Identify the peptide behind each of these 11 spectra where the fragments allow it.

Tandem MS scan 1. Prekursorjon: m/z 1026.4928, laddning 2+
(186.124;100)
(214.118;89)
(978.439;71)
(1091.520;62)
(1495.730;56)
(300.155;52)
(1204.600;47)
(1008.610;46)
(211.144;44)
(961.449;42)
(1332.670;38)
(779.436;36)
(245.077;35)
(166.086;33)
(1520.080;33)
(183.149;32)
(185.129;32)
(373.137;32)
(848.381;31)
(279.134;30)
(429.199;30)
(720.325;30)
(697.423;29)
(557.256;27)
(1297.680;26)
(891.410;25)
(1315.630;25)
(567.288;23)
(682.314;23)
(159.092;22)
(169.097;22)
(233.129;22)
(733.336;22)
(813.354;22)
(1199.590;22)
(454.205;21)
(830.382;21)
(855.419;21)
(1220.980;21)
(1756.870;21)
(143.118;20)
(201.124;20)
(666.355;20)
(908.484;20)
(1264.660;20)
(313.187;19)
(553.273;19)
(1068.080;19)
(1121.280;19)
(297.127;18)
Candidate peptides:
1. LADEQYQLLSSAHAVEMF, probability 99%
Calculated mass: 2050.9670 Da
Precursor error: +2.0 ppm
Matched intensity: 47%
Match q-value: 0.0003
Identified fragments:
166.086 → y1
297.127 → y2
733.336 → y6
891.410 → y8
978.439 → y9
1091.520 → y10
1204.600 → y11
1332.670 → y12
1495.730 → y13
185.129 → b2
300.155 → b3
429.199 → b4
557.256 → b5
720.325 → b6
848.381 → b7
961.449 → b8
1315.630 → y12-NH3
830.382 → b7-H2O
201.124 → internal-LS
245.077 → internal-DE
373.137 → internal-DEQ

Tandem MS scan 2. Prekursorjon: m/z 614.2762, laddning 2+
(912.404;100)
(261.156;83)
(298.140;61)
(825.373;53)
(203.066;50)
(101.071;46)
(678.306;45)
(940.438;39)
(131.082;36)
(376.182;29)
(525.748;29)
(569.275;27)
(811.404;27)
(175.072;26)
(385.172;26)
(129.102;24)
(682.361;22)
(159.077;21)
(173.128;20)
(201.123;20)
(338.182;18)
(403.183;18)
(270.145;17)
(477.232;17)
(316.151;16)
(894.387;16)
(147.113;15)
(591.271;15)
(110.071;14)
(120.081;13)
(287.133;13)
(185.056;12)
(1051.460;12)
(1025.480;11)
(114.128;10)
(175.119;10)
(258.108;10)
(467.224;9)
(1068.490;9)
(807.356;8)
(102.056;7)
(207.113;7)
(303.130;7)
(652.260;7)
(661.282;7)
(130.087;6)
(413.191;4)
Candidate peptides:
1. DSLSFSNTN[Deamidated]NK, probability 90%
2. DSLSFSNTNN[Deamidated]K, probability 5%
Calculated mass: 1226.5415 Da
Precursor error: -3.0 ppm
Matched intensity: 65%
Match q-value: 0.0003
Identified fragments, assuming the first:
147.113 → y1
261.156 → y2
376.182 → y3
477.232 → y4
591.271 → y5
678.306 → y6
825.373 → y7
413.191 → y7++
912.404 → y8
1025.480 → y9
203.066 → b2
316.151 → b3
403.183 → b4
129.102 → y1-H2O
130.087 → y1-NH3
287.133 → y5-H2O++
661.282 → y6-NH3
807.356 → y7-H2O
894.387 → y8-H2O
185.056 → b2-H2O
298.140 → b3-H2O
385.172 → b4-H2O
175.072 → a2
173.128 → internal-SL-CO
201.123 → internal-SL
303.130 → internal-SNT
120.081 → F immonium

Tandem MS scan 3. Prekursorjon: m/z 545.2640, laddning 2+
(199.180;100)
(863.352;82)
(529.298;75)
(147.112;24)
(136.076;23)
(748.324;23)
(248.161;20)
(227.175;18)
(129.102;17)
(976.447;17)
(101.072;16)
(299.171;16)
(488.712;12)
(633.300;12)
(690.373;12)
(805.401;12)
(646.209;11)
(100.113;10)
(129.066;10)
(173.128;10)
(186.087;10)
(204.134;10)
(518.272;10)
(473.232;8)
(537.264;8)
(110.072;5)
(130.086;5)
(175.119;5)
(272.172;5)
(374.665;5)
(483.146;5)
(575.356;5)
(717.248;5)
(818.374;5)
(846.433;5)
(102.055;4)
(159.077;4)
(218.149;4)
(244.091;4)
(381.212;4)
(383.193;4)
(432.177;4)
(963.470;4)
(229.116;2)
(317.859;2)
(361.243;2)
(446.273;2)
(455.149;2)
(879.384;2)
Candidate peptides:
1. LIDN[Deamidated]DHYAK, probability 99%
Calculated mass: 1088.5138 Da
Precursor error: -0.4 ppm
Matched intensity: 52%
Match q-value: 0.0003
Identified fragments:
147.112 → y1
218.149 → y2
381.212 → y3
518.272 → y4
633.300 → y5
748.324 → y6
374.665 → y6++
863.352 → y7
432.177 → y7++
227.175 → b2
129.102 → y1-H2O
130.086 → y1-NH3
199.180 → a2
229.116 → internal-ID
483.146 → internal-DN[Deamidated]DH
110.072 → H immonium
136.076 → Y immonium

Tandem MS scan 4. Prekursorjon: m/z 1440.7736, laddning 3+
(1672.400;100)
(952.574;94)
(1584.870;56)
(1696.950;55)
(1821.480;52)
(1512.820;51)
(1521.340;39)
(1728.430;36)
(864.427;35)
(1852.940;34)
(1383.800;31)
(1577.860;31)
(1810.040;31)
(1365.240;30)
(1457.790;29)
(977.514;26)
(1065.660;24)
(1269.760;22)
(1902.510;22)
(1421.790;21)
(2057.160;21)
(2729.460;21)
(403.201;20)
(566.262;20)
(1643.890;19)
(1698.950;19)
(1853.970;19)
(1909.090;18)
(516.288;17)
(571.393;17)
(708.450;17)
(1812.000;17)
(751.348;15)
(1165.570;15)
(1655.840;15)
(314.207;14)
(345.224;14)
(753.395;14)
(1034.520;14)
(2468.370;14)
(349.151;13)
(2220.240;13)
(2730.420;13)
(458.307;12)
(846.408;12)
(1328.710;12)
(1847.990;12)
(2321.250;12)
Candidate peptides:
1. LISMAYGQIGMIQALGGFFTYFVILAEN[Deamidated]GFLPFHLLGIR isolated at M+1, probability 85%
2. LISMAYGQIGMIQ[Deamidated]ALGGFFTYFVILAENGFLPFHLLGIR isolated at M+1, probability 5%
Calculated mass: 4318.2727 Da
Matched intensity: 60%
Identified fragments, assuming the first:
345.224 → y3
458.307 → y4
571.393 → y5
708.450 → y6
952.574 → y8
1065.660 → y9
1269.760 → y11
1584.870 → y14
2057.160 → y18
2220.240 → y19
2321.250 → y20
2468.370 → y21
2729.460 → y24
1365.240 → y24++
1421.790 → y25++
1521.340 → y27++
1577.860 → y28++
1728.430 → y31++
1902.510 → y34++
314.207 → b3
516.288 → b5
864.427 → b8
977.514 → b9
1034.520 → b10
1165.570 → b11
1512.820 → y27-NH3++
1812.000 → y33-H2O++
846.408 → b8-H2O
349.151 → internal-YGQ
403.201 → internal-ISMA

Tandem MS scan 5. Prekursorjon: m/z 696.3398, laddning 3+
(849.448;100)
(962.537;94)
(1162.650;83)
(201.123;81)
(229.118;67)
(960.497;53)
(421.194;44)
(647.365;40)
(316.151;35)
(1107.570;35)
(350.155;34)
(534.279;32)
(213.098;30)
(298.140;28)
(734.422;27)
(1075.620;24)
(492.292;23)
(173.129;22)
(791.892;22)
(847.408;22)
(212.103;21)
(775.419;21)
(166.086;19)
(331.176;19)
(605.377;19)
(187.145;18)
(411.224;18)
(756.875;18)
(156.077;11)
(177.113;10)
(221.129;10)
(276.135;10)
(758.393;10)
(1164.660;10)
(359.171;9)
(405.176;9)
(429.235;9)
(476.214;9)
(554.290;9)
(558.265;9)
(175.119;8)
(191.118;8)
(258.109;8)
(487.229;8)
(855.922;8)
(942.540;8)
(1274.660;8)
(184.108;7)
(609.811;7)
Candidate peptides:
1. AGTFQAFEQFGQQLLAHGH, probability 99%
Calculated mass: 2086.0021 Da
Precursor error: -2.2 ppm
Matched intensity: 36%
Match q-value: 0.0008
Identified fragments:
156.077 → y1
213.098 → y2
350.155 → y3
421.194 → y4
534.279 → y5
647.365 → y6
775.419 → y7
960.497 → y9
1107.570 → y10
554.290 → y10++
791.892 → y14++
855.922 → y15++
758.393 → y7-NH3
609.811 → y11-NH3++
847.408 → y15-NH3++
212.103 → b3-H2O
359.171 → b4-H2O
487.229 → b5-H2O
558.265 → b6-H2O
405.176 → internal-FEQ
476.214 → internal-QAFE

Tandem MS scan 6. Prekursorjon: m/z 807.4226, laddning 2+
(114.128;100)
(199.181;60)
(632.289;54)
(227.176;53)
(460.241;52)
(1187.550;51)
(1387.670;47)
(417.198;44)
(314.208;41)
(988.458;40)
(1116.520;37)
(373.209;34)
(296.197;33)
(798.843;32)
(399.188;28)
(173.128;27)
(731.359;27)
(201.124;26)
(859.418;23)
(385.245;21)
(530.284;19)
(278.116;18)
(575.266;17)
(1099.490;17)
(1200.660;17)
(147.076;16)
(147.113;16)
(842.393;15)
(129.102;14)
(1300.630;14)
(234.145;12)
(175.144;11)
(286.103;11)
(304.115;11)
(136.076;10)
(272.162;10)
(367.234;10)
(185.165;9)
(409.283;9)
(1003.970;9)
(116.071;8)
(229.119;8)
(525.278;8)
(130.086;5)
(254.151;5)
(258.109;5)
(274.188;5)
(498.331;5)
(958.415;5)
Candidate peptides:
1. ILSLAQEQVGN[Deamidated]SPEK, probability 99%
Calculated mass: 1612.8308 Da
Precursor error: -0.1 ppm
Matched intensity: 66%
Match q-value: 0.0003
Identified fragments:
147.113 → y1
373.209 → y3
460.241 → y4
575.266 → y5
632.289 → y6
731.359 → y7
859.418 → y8
988.458 → y9
1116.520 → y10
1187.550 → y11
1300.630 → y12
1387.670 → y13
227.176 → b2
314.208 → b3
498.331 → b5
129.102 → y1-H2O
130.086 → y1-NH3
842.393 → y8-NH3
1099.490 → y10-NH3
296.197 → b3-H2O
409.283 → b4-H2O
199.181 → a2
173.128 → internal-LS-CO
201.124 → internal-LS
254.151 → internal-SLA-H2O
258.109 → internal-QE
272.162 → internal-SLA
385.245 → internal-LSLA

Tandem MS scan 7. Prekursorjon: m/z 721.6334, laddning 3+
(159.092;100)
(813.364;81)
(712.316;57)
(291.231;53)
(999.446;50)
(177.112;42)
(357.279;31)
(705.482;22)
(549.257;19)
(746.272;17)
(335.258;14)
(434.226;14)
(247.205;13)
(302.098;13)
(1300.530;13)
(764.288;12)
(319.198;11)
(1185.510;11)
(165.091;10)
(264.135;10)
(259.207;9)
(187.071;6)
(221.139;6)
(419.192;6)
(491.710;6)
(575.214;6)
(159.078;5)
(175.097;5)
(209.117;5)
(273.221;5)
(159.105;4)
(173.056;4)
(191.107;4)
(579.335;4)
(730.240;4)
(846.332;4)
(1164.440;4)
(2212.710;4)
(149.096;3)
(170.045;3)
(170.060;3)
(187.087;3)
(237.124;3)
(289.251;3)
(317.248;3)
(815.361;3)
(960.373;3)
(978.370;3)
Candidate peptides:
1. QYANDN[Deamidated]GVDGEWTYDDATK, probability 75%
2. QYAN[Deamidated]DNGVDGEWTYDDATK, probability 20%
Identified fragments, assuming the first:
319.198 → y3
434.226 → y4
549.257 → y5
712.316 → y6
813.364 → y7
999.446 → y8
1185.510 → y10
1300.530 → y11
764.288 → b7
978.370 → b9
1164.440 → b11
491.710 → y8-NH3++
575.214 → b5-NH3
746.272 → b7-H2O
846.332 → b8-NH3
960.373 → b9-H2O
264.135 → a2
159.078 → internal-GE-CO
173.056 → internal-N[Deamidated]G
187.071 → internal-GE
302.098 → internal-DGE
159.092 → W immonium

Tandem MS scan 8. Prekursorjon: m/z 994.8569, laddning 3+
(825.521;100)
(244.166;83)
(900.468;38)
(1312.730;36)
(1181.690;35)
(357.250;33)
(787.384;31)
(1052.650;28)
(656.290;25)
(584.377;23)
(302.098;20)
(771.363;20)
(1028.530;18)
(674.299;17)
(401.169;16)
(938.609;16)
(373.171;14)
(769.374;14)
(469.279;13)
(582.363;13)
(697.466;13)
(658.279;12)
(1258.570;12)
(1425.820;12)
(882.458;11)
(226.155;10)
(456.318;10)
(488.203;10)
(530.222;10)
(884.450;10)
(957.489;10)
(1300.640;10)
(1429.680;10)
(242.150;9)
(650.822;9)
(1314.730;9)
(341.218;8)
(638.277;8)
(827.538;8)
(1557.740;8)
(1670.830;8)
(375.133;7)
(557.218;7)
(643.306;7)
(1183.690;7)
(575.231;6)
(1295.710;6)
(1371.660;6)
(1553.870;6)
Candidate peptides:
1. N[Deamidated]EGVSSVLLGASNAEQLMENIGAIQVLPK, probability 99%
Calculated mass: 2981.5380 Da
Precursor error: +3.7 ppm
Matched intensity: 83%
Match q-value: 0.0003
Identified fragments:
244.166 → y2
357.250 → y3
456.318 → y4
584.377 → y5
697.466 → y6
825.521 → y8
938.609 → y9
1052.650 → y10
1181.690 → y11
1312.730 → y12
1425.820 → y13
1553.870 → y14
302.098 → b3
401.169 → b4
488.203 → b5
575.231 → b6
674.299 → b7
787.384 → b8
900.468 → b9
957.489 → b10
1028.530 → b11
1300.640 → b14
1429.680 → b15
1557.740 → b16
1670.830 → b17
226.155 → y2-H2O
1295.710 → y12-NH3
557.218 → b6-H2O
656.290 → b7-H2O
769.374 → b8-H2O
882.458 → b9-H2O
373.171 → a4
242.150 → internal-QL
341.218 → internal-IQV
375.133 → internal-MEN

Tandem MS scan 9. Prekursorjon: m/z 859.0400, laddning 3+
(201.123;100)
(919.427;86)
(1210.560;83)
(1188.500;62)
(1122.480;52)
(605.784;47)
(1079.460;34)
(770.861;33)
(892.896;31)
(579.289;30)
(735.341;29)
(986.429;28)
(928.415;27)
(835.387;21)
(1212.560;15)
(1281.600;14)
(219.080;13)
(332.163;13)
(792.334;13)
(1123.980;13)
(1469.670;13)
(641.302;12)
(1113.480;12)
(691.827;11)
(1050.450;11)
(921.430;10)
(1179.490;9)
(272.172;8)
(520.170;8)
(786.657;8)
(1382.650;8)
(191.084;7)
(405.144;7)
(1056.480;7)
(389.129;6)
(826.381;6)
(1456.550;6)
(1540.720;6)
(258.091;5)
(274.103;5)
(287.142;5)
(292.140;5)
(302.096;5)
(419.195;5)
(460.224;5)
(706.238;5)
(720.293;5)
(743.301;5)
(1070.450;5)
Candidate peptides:
1. TVMSGEN[Deamidated]ADEASTAPGHPQDGSYPR, probability 98%
Calculated mass: 2574.0929 Da
Precursor error: +2.1 ppm
Matched intensity: 78%
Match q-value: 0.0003
Identified fragments:
272.172 → y2
579.289 → y5
919.427 → y8
1056.480 → y9
1210.560 → y11
605.784 → y11++
1281.600 → y12
641.302 → y12++
1382.650 → y13
691.827 → y13++
1469.670 → y14
735.341 → y14++
1540.720 → y15
770.861 → y15++
835.387 → y16++
892.896 → y17++
928.415 → y18++
1050.450 → y20++
1122.480 → y22++
792.334 → y23+++
201.123 → b2
332.163 → b3
419.195 → b4
720.293 → b7
826.381 → y16-H2O++
1070.450 → y21-NH3++
1113.480 → y22-H2O++
1179.490 → y23-NH3++
191.084 → internal-MS-CO
219.080 → internal-MS
274.103 → internal-SGE
292.140 → internal-PGH
302.096 → internal-GEN[Deamidated]
389.129 → internal-SGEN[Deamidated]
405.144 → internal-MSGE

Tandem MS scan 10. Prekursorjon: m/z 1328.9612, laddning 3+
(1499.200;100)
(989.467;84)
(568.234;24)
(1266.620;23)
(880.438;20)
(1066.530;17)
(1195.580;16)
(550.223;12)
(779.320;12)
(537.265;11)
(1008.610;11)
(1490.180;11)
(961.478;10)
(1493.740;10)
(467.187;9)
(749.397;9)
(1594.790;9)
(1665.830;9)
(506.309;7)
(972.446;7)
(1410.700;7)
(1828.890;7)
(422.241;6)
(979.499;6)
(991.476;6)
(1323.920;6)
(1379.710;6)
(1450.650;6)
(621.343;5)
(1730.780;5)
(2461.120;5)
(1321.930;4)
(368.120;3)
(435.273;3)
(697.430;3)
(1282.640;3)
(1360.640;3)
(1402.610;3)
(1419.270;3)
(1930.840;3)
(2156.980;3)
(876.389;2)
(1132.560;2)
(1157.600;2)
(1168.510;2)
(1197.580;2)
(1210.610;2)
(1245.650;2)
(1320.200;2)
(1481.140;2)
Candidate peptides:
1. DHDVTPNPLPPVQN[Deamidated]GEASTGEYATNLAESVMQDAFIR, probability 70%
2. DHDVTPNPLPPVQNGEASTGEYATNLAESVMQDAFIR isolated at M+1, probability 20%
Identified fragments, assuming the first:
435.273 → y3
506.309 → y4
621.343 → y5
749.397 → y6
880.438 → y7
979.499 → y8
1066.530 → y9
1195.580 → y10
1266.620 → y11
1379.710 → y12
1493.740 → y13
1594.790 → y14
1665.830 → y15
1828.890 → y16
368.120 → b3
467.187 → b4
568.234 → b5
779.320 → b7
876.389 → b8
989.467 → b9
1282.640 → b12
1410.700 → b13
2156.980 → b21
961.478 → y8-H2O
1490.180 → y28-NH3++
550.223 → b5-H2O
972.446 → b9-NH3
422.241 → internal-PNPL
537.265 → internal-PPVQN[Deamidated]

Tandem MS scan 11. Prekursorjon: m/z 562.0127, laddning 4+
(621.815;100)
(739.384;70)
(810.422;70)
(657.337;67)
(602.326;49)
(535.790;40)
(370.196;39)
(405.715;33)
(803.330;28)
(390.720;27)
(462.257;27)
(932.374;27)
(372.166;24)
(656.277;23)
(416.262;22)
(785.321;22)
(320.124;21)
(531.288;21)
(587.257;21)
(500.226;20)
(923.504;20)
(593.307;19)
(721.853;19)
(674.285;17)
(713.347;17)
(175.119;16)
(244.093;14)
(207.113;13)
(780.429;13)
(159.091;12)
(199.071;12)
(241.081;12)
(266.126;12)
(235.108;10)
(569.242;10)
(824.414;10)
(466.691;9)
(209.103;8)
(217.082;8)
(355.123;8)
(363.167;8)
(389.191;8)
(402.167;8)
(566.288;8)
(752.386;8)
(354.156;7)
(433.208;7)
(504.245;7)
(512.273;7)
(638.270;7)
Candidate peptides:
1. SFHQSSEEAGDFLAHADLQR, probability 99%
Calculated mass: 2244.0196 Da
Precursor error: +0.9 ppm
Matched intensity: 88%
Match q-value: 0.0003
Identified fragments:
175.119 → y1
416.262 → y3
531.288 → y4
602.326 → y5
739.384 → y6
370.196 → y6++
810.422 → y7
405.715 → y7++
923.504 → y8
462.257 → y8++
535.790 → y9++
593.307 → y10++
621.815 → y11++
657.337 → y12++
721.853 → y13++
235.108 → b2
372.166 → b3
500.226 → b4
587.257 → b5
674.285 → b6
803.330 → b7
402.167 → b7++
932.374 → b8
466.691 → b8++
713.347 → y13-NH3++
354.156 → b3-H2O
569.242 → b5-H2O
656.277 → b6-H2O
785.321 → b7-H2O
207.113 → a2
199.071 → internal-SE-H2O
209.103 → internal-AH
217.082 → internal-SE
244.093 → internal-AGD
266.126 → internal-HQ
320.124 → internal-GDF
433.208 → internal-GDFL

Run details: Biological source: Mus musculus. The protease used was trypsin. MS instrument: Q Exactive.